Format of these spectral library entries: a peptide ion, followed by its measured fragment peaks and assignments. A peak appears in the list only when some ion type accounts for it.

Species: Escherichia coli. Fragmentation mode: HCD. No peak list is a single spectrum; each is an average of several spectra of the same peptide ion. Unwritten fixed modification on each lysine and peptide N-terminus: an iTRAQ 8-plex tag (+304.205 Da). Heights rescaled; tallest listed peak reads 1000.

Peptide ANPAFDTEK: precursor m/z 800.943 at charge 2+
490.293 | 1000 [b2]
376.249 | 781 [b1]
451.318 | 515 [y1]
305.211 | 308 [intact tag]
1111.597 | 276 [y7]
681.411 | 269 [y3]
462.300 | 169 [a2]
658.385 | 158 [b4]
920.482 | 147 [b6]
796.442 | 121 [y4]
1225.640 | 118 [y8]
943.513 | 97 [y5]
431.197 | 92 [int. PAFD]
348.254 | 89 [a1]
805.448 | 82 [b5]
587.347 | 74 [b3]
792.434 | 72 [p-NH3++]
630.382 | 59 [a4]
Assignment confidence: high

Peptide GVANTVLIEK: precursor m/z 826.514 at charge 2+
362.232 | 1000 [b1]
451.317 | 895 [y1]
461.301 | 724 [b2]
959.586 | 657 [b7]
846.500 | 652 [b6]
305.211 | 493 [intact tag]
580.360 | 475 [y2]
433.309 | 470 [a2]
747.430 | 418 [b5]
532.338 | 394 [b3]
646.382 | 381 [b4]
806.531 | 317 [y4]
693.446 | 255 [y3]
1072.665 | 254 [b8]
818.504 | 206 [a6]
1201.708 | 198 [b9]
729.418 | 163 [b5-H2O]
1191.723 | 161 [y8]
828.492 | 115 [b6-H2O]
1192.710 | 96 [y8 isotope]
1120.689 | 82 [y7]
829.485 | 78 [b6-H2O isotope]
817.507 | 71 [p-H2O++]
Assignment confidence: high

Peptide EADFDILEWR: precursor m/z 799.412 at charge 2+
361.199 | 1000 [y2]
175.120 | 875 [y1]
434.253 | 739 [b1]
716.411 | 725 [y5]
882.415 | 545 [b5]
159.092 | 415 [immonium W]
1164.574 | 341 [y9]
620.318 | 339 [b3]
978.510 | 336 [y7]
344.173 | 238 [y2-NH3]
305.210 | 210 [intact tag]
158.093 | 207 [y1-NH3]
102.056 | 176 [immonium E]
1165.558 | 172 [y9 isotope]
995.490 | 166 [b6]
603.323 | 143 [y4]
1237.620 | 139 [b8]
505.295 | 68 [b2]
1090.576 | 65 [b7-H2O]
1093.526 | 61 [y8]
Assignment confidence: high

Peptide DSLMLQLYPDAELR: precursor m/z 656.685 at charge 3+
136.077 | 1000 [immonium Y]
700.367 | 906 [y6]
751.397 | 883 [b4]
620.357 | 718 [b3]
104.054 | 538 [immonium M]
488.286 | 522 [y4]
175.120 | 443 [y1]
288.205 | 402 [y2]
863.429 | 341 [y7]
992.539 | 330 [b6]
101.072 | 326 [immonium Q]
420.239 | 283 [b1]
507.272 | 272 [b2]
242.151 | 262 [int. LQ]
102.056 | 225 [immonium E]
603.312 | 198 [y5]
976.515 | 195 [y8]
305.211 | 191 [intact tag]
213.088 | 171 [int. PD]
350.687 | 167 [y6++]
602.344 | 167 [b3-H2O]
592.361 | 161 [a3]
413.169 | 137 [int. PDAE]
284.126 | 126 [int. PDA]
723.403 | 112 [a4]
158.094 | 97 [y1-NH3]
271.177 | 79 [y2-NH3]
214.156 | 79 [int. LQ-CO]
1105.612 | 74 [b7]
683.343 | 70 [y6-NH3]
1104.580 | 69 [y9]
185.093 | 68 [int. PD-CO]
Assignment confidence: high

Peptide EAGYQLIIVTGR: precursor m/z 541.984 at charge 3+
136.077 | 1000 [immonium Y]
562.314 | 580 [b3]
545.345 | 559 [y5]
658.431 | 351 [y6]
434.255 | 327 [b1]
432.260 | 308 [y4]
175.120 | 298 [y1]
853.438 | 295 [b5]
101.072 | 268 [immonium Q]
725.378 | 239 [b4]
771.516 | 167 [y7]
333.190 | 151 [y3]
158.094 | 147 [y1-NH3]
305.211 | 137 [intact tag]
199.182 | 134 [int. LI-CO]
316.164 | 134 [y3-NH3]
505.293 | 131 [b2]
227.177 | 124 [int. LI]
966.523 | 112 [b6]
102.056 | 108 [immonium E]
697.385 | 103 [a4]
232.142 | 79 [y2]
215.116 | 76 [y2-NH3]
201.125 | 55 [int. VT]
825.442 | 49 [a5]
Assignment confidence: high

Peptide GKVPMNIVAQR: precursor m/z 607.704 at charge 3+
928.511 | 1000 [y8]
397.772 | 686 [b2++]
447.306 | 591 [b3++]
175.120 | 544 [y1]
618.375 | 334 [b6++]
362.234 | 227 [b1]
343.147 | 217 [int. PMN]
700.417 | 200 [y6]
305.212 | 197 [intact tag]
473.289 | 176 [y4]
831.469 | 164 [y7]
675.418 | 161 [b7++ isotope]
1027.581 | 156 [y9]
374.218 | 134 [y3]
674.919 | 128 [b7++]
456.230 | 100 [int. PMNI]
158.093 | 91 [y1-NH3]
586.373 | 90 [y5]
286.153 | 86 [y2-NH3]
357.191 | 79 [y3-NH3]
Assignment confidence: high